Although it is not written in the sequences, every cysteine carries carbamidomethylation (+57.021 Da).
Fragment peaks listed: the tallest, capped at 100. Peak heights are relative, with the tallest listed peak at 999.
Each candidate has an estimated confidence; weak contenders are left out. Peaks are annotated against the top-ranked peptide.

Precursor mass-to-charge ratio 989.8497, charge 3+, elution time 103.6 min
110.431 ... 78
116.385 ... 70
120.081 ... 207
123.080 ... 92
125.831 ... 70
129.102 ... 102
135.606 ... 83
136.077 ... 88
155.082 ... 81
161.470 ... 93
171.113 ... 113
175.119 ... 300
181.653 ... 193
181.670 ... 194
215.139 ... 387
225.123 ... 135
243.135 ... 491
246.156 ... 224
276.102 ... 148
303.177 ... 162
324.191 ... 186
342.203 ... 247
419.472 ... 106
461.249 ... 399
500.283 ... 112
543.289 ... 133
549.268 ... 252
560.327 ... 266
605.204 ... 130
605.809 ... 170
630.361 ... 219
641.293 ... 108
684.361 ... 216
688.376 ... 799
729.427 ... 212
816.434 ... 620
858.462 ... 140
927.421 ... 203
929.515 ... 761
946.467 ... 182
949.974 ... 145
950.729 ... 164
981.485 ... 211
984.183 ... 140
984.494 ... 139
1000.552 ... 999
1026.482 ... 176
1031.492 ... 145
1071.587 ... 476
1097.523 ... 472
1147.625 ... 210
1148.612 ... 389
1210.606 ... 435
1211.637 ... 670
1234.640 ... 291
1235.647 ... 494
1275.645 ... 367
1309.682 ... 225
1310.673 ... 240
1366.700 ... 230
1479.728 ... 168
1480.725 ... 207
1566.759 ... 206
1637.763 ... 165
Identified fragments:
175.119 y1 +R
246.156 y2 +A
303.177 y3 +G
461.249 y5 +SA
688.376 y8 +GAV
816.434 y9 +Q
929.515 y10 +L
1000.552 y11 +A
1071.587 y12 +A
1275.645 y14 +GM[+15.9949]
543.289 b5
927.421 b9
1026.482 b10 +V
1097.523 b11 +A
549.268 b11^2+
1210.606 b12 +I
605.809 b12^2+
1309.682 b13 +V
1366.700 b14 +G
984.494 b21^2+
155.082 b2-18
984.183 precursor-17^3+
171.113 internal VA
276.102 internal GM[+15.9949]A
Candidate sequences:
- TADVRPGDDVAIVGLGGVGM[+15.9949]AALQGAVSAGAR 0.99
Mods: oxidation on M20
Calculated monoisotopic mass: 2966.5244 Da
Error: +1.0 ppm
Bonds covered: 17 of 31
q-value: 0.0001
Protein's organism: Mycobacterium tuberculosis
Precursor neutral mass: 2966.527 Da
Probably co-isolated: ELVASDESFAAEVAALEAR, 2+, precursor 989.49. Ions: b2 243.135, b3 342.203, y6 630.361, y7 729.427, y12 1234.640

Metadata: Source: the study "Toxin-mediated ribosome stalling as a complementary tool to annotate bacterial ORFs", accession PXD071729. The biological material was derived from Mycobacterium tuberculosis H37Rv. Proteins were cut into peptides with trypsin. The spectra were recorded on Orbitrap Eclipse.